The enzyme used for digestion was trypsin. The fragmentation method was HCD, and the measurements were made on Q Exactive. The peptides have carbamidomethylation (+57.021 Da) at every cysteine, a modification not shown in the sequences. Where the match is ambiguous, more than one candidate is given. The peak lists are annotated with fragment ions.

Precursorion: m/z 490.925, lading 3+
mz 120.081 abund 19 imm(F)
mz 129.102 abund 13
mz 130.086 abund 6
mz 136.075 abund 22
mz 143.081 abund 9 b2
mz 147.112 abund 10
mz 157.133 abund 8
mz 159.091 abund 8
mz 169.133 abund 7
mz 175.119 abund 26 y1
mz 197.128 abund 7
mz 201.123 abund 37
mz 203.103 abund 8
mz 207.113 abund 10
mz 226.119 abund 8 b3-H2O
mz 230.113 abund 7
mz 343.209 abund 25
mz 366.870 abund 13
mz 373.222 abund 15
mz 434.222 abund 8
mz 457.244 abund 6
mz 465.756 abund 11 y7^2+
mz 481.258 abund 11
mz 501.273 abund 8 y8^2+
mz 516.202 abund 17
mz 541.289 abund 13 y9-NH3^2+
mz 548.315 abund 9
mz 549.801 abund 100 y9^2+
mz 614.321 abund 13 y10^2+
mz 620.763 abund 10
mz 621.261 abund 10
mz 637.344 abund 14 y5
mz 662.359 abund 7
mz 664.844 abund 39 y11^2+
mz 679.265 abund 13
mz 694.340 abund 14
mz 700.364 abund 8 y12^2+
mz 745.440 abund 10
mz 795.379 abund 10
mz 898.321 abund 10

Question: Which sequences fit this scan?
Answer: AATEPAHRPAFFR (secure)

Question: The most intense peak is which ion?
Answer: Peak at m/z 549.801, assigned y9^2+: the last 9 residues (PAHRPAFFR), charge 2+.

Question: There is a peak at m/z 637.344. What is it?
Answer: m/z 637.344 is due to y5, that is, the last 5 residues (PAFFR), charge 1+.

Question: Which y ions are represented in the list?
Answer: y1, y5, y7, y8, y9, y10, y11 and y12.